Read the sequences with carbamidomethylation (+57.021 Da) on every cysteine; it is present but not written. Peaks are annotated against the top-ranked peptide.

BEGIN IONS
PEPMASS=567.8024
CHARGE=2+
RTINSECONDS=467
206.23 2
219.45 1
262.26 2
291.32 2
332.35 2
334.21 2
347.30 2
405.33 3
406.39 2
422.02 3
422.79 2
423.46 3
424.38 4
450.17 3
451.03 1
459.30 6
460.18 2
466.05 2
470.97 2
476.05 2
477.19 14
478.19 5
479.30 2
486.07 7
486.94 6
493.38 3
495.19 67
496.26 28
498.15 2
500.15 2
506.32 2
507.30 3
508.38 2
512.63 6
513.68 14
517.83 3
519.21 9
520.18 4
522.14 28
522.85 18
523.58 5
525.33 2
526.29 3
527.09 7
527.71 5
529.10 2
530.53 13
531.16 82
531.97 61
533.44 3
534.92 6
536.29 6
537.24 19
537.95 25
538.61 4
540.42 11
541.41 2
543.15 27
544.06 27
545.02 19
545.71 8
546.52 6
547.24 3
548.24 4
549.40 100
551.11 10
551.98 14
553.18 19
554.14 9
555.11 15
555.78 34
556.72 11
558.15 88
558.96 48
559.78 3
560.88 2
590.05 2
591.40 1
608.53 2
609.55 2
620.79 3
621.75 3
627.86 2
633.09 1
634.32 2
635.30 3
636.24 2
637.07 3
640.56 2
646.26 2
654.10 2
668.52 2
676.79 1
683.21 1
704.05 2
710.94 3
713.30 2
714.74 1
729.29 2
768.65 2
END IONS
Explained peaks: no assignments
Suggested sequence: unassigned

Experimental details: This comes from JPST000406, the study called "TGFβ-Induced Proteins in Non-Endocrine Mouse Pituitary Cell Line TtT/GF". The origin of the sample is Mus musculus. Recorded for this sample: strain: TtT/GF; material: cultured cells; silac mix: vehicle (light) and TGFβ (heavy); fraction: fraction 8. Peptides were produced with trypsin as the protease. Source instrument: LTQ Orbitrap. Fragment tolerance: 0.5 m/z.